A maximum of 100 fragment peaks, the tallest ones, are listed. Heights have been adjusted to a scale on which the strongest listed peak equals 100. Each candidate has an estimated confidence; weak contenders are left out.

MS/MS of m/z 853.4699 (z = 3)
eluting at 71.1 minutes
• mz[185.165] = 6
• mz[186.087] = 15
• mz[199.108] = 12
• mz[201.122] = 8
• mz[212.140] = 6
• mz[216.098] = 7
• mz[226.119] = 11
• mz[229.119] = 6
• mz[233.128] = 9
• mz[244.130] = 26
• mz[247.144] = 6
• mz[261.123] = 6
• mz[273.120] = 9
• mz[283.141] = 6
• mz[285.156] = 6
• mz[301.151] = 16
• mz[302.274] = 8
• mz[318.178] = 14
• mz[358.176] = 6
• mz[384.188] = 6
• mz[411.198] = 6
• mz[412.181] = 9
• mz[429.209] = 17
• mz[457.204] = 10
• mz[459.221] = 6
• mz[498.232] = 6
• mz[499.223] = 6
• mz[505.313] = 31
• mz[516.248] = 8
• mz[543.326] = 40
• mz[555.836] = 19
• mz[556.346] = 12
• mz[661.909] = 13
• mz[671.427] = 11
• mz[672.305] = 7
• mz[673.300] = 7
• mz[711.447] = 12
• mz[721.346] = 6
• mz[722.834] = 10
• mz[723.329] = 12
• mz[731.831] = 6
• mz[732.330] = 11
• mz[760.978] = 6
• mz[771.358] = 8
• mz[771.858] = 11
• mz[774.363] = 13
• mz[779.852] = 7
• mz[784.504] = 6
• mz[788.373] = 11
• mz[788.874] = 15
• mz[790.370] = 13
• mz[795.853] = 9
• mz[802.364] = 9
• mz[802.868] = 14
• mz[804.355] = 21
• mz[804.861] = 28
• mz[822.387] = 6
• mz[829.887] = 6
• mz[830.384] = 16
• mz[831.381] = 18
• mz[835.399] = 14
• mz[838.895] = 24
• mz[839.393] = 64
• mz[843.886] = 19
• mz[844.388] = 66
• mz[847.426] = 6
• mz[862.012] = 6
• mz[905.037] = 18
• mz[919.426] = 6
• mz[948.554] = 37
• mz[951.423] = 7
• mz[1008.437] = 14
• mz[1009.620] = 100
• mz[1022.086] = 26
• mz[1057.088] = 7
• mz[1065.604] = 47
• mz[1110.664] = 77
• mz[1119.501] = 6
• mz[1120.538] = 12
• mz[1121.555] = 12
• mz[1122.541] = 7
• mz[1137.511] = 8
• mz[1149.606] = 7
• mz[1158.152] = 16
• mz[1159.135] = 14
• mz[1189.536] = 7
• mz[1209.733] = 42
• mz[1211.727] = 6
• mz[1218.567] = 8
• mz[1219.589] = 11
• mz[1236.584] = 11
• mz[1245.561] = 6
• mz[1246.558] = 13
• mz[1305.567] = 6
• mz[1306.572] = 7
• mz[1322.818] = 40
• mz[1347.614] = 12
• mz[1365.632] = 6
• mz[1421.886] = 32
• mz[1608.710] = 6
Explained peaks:
543.326 y5
671.427 y6
784.504 y7
1009.620 y9
505.313 y9(2+)
1110.664 y10
555.836 y10(2+)
1209.733 y11
1322.818 y12
661.909 y12(2+)
1421.886 y13
711.447 y13(2+)
760.978 y14(2+)
905.037 y17(2+)
948.554 y18(2+)
1022.086 y19(2+)
1065.604 y20(2+)
1158.152 y22(2+)
244.130 b3
301.151 b4
429.209 b5
516.248 b6
951.423 b10
1137.511 b12
1236.584 b13
226.119 b3-H2O
283.141 b4-H2O
411.198 b5-H2O
412.181 b5-NH3
498.232 b6-H2O
732.330 b8-H2O
1119.501 b12-H2O
1218.567 b13-H2O
186.087 internal-GQ
199.108 internal-TP
201.122 internal-VT
216.098 internal-QS
273.120 internal-GQS
285.156 internal-VGQ
Putative peptide: SGVGQSFSSNSVVLVTPQLKPLGTR, 0.99
Formula: C112H188N32O36 | Theoretical neutral mass: 2557.3864 Da | Precursor mass error: +0.6 ppm | From protein: Ribosomal protein L14 (rpl14, E6ZER3) | Taxon: Ectocarpus siliculosus

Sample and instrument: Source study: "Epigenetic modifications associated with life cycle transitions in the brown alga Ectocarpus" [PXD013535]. This sample is of Ectocarpus siliculosus origin. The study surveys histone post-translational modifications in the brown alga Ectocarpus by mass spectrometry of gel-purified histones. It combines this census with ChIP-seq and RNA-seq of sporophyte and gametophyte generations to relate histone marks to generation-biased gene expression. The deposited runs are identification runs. Conditions of this sample: strain: Ec32; material: histones from isolated nuclei; extract: acid-extracted histones, SDS-PAGE gel band, protease digest. The digestion used trypsin. Instrument used: Q Exactive HF-X. Fragmentation used: HCD.